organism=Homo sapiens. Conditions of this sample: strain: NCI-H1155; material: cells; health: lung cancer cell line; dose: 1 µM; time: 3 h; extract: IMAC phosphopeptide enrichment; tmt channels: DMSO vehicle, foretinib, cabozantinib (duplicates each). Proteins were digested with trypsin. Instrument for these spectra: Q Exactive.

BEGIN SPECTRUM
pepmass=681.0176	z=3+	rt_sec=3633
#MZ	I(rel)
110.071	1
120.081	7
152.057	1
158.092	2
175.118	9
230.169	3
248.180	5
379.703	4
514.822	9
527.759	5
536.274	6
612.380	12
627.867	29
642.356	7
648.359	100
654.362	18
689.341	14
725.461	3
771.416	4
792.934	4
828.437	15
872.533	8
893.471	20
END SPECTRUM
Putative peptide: [TMT6plex]-ENFS[Phospho]PERFLPLNIR
Match probability: 99%
Monoisotopic mass: 2040.0397 Da
Precursor error: -4.3 ppm
Neutral mass: 2040.031 Da
Order taken from the database: E1-S4, P5-E6, P10-I13
Peak assignments: 175.12 = y1+ | 612.38 = y5+ | 725.46 = y6+ | 872.53 = y7+ | 514.82 = y8++ | 627.87 = y10++ | 158.09 = y1-NH3+ | 792.93 = y13-H3PO4++ | 689.34 = b4-H3PO4+ | 536.27 = b7-H3PO4++ | 771.42 = b11-H3PO4++ | 828.44 = b12-H3PO4++ | 648.36 = precursor-H3PO4+++ | 120.08 = Imm-F | 230.17 = cleaved tag